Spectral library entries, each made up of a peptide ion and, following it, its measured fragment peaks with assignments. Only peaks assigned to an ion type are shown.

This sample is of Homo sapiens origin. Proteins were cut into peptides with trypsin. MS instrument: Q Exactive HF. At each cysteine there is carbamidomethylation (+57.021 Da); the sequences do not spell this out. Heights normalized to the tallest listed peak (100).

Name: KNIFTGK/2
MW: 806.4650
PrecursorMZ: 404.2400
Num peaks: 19
120.081 27 imm(F)
129.102 100 y1-H2O
130.087 29 y1-NH3
147.113 30 y1
186.124 5 y2-H2O
187.106 4 y2-NH3
204.135 20 y2
226.119 12 b2-NH3
243.143 4 b2
287.170 3 y3-H2O
305.182 30 y3
339.205 3 b3-NH3
375.204 5 int(NIF)
395.728 5 parent-NH3²⁺
434.243 9 y4-H2O
452.252 22 y4
565.335 13 y5
662.347 4 y6-NH3
679.380 25 y6
Chance of being right: 99%

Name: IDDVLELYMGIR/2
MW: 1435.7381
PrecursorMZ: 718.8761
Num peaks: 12
136.076 20 imm(Y)
175.119 17 y1
229.118 19 b2
330.129 20 int(DDV)
344.145 81 b3
345.225 15 y3
639.323 31 y5
752.409 32 y6
881.448 62 y7
994.531 100 y8
1093.608 19 y9
1208.624 27 y10
Chance of being right: 99%

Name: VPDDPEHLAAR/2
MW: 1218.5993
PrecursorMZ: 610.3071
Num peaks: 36
110.072 9 imm(H)
169.133 9 a2
175.119 13 y1
185.092 9 int(PD-CO)
197.128 6 b2
199.106 2 int(PE-CO)
213.087 17 int(PD)
227.102 2 int(PE)
229.128 1 y2-NH3
246.156 3 y2
251.150 2 int(HL)
284.172 8 y5²⁺
294.146 1 b3-H2O
312.154 2 b3
317.193 15 y3
328.114 50 int(PDD)
348.696 1 y6²⁺
364.162 2 int(PEH)
397.219 48 y7²⁺
427.181 13 b4
430.276 15 y4
454.733 26 y8²⁺
477.249 3 int(PEHL)
512.245 10 y9²⁺
548.283 2 int(PEHLA)
551.768 8 y10-H2O²⁺
554.208 2 int(PDDPE)
560.773 93 y10²⁺
567.336 23 y5
691.271 2 int(PDDPEH)
696.373 8 y6
776.400 3 y7-NH3
793.431 100 y7
908.458 17 y8
1023.486 28 y9
1120.544 10 y10
Chance of being right: 99%